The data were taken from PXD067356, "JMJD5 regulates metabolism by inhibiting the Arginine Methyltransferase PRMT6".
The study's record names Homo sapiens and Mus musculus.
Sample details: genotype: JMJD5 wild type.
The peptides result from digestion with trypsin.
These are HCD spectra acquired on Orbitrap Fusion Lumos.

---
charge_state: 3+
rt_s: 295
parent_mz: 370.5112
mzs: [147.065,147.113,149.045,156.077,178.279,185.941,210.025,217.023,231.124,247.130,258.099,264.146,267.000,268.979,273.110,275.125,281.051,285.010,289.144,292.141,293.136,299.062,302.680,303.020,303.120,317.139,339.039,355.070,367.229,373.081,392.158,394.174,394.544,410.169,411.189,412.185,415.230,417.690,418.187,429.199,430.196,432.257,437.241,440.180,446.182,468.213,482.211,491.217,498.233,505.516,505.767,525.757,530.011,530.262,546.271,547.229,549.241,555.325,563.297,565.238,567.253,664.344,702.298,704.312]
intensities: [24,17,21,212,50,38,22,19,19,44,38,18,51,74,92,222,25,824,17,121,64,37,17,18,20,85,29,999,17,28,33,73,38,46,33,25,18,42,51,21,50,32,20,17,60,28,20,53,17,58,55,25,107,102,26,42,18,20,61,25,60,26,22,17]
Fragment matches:
m/z 147.113: y1
m/z 432.257: y3
m/z 563.297: y4
m/z 664.344: y5
m/z 317.139: b2
m/z 446.182: b3
m/z 547.229: b4
m/z 417.690: b6(2+)
m/z 482.211: b7(2+)
m/z 415.230: y3-NH3
m/z 546.271: y4-NH3
m/z 289.144: a2
m/z 418.187: a3
First choice: RC[Carbamidomethyl]ETMREK
Chance of being right: 90%
Other candidates: none in contention
Molecular formula: C42H76N16O15S2; Intensity explained: 11%; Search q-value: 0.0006; Protein's organism: Homo sapiens; Observed mass: 1108.512 Da; Order not shown by the fragments: R1-C2